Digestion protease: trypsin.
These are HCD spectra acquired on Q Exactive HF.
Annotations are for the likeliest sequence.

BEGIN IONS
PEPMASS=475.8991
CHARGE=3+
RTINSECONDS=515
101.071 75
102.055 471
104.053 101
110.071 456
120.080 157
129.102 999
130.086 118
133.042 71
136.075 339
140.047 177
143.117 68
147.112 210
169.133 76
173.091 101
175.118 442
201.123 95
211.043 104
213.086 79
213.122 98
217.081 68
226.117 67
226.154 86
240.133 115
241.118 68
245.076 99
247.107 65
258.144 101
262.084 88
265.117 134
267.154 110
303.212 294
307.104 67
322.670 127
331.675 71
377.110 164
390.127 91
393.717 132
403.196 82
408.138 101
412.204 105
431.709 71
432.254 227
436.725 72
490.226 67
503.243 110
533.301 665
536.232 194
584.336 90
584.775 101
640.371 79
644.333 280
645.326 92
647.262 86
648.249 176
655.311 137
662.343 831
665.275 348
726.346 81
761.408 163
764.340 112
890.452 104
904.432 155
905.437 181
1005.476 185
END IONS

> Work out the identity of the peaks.
* 175.118 = y1 +R
* 303.212 = y2 +K
* 432.254 = y3 +E
* 533.301 = y4 +T
* 267.154 = y4++
* 662.343 = y5 +E
* 331.675 = y5++
* 761.408 = y6 +V
* 890.452 = y7 +E
* 1005.476 = y8 +D
* 503.243 = y8++
* 584.775 = y9++ +Y
* 258.144 = b2 +KE
* 536.232 = b4 +YD
* 665.275 = b5 +E
* 764.340 = b6 +V
* 644.333 = y5-H2O
* 322.670 = y5-H2O++
* 436.725 = y7-H2O++
* 240.133 = b2-H2O
* 241.118 = b2-NH3
* 403.196 = b3-H2O
* 647.262 = b5-H2O
* 648.249 = b5-NH3
* 217.081 = int DE-CO
* 245.076 = int DE
* 390.127 = int EYD-H2O
* 408.138 = int EYD
* 102.055 = Imm-E
* 136.075 = Imm-Y

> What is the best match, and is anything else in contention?
KEYDEVETEKR, 99%

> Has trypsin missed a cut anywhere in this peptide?
Yes; the enzyme missed 2, after K1 and K10.

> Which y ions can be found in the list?
y1, y2, y3, y4, y5, y6, y7, y8 and y9.